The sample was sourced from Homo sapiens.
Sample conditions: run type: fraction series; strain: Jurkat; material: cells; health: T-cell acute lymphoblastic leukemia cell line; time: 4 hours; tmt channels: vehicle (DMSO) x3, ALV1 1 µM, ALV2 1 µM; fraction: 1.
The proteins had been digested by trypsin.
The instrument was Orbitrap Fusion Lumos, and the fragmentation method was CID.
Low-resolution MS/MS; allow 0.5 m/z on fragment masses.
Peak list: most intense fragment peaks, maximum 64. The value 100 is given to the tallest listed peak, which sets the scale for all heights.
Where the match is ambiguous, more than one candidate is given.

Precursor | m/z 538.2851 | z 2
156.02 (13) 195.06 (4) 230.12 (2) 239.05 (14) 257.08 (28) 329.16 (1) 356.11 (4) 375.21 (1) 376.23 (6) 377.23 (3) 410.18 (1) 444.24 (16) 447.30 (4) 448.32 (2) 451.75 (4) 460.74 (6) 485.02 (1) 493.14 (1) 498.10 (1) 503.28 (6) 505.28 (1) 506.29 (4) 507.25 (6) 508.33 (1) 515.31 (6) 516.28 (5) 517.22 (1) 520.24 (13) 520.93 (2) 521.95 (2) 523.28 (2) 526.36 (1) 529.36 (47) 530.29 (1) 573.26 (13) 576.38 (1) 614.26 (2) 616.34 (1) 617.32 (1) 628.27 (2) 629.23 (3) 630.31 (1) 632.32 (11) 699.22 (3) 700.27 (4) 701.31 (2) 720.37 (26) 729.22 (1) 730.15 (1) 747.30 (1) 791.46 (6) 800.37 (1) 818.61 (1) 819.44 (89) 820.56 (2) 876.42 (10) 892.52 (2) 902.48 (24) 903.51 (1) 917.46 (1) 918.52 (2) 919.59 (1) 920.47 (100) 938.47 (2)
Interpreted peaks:
156.02 → y1 +H
257.08 → y2 +T
356.11 → y3 +V
503.28 → y4 +F
632.32 → y5 +E
444.24 → b2 +[TMT6plex]-VD
573.26 → b3 +E
720.37 → b4 +F
819.44 → b5 +V
920.47 → b6 +T
239.05 → y2-H2O
614.26 → y5-H2O
902.48 → b6-H2O
791.46 → a5
892.52 → a6
529.36 → p-H2O 2+
820.56 → b5 iso1
903.51 → b6-H2O iso1
Peptide: [TMT6plex]-VDEFVTH [0.99]
PTMs: a TMT 6/10/11-plex tag on the N-terminus
Calculated monoisotopic mass: 1074.5549 Da
Residues whose order the peaks leave open: V1-D2